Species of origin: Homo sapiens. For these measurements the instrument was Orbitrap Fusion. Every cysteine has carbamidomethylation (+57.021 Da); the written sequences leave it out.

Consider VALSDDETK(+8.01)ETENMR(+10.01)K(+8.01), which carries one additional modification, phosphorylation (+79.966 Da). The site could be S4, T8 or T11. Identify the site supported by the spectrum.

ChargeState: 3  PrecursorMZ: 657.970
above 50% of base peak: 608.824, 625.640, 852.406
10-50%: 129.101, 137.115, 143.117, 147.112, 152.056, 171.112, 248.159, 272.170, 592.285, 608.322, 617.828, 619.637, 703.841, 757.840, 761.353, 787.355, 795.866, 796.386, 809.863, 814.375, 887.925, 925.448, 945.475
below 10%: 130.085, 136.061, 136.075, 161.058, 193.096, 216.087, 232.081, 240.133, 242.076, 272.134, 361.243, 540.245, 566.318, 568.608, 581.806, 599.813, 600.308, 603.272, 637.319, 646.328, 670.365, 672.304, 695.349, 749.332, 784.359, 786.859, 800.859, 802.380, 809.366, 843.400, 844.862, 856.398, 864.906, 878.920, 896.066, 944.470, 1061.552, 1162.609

The residue carrying it is S4: VALS(+79.97)DDETK(+8.01)ETENMR(+10.01)K(+8.01). Putting the modification on S4 matches y10++ at 646.328, y11++ at 703.841 and y12++ at 761.353; putting it on T8 does not. The fragment evidence, y11++ at 703.841, y12++ at 761.353 and y7 at 925.448, agrees with S4 but not with T11.

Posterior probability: 99%
Matched peaks: y14-H3PO4++ 852.406 | y15-H3PO4++ 887.925 | y13-H3PO4++ 795.866 | a2 143.117 | b2 171.112 | y7 925.448 | y11++ 703.841 | y12++ 761.353 | y1-H2O 137.115 | y10++ 646.328 | y4 566.318 | y8 1061.552 | y9++ 581.806 | y9 1162.609 | y13++ 844.862 | y10-H2O++ 637.319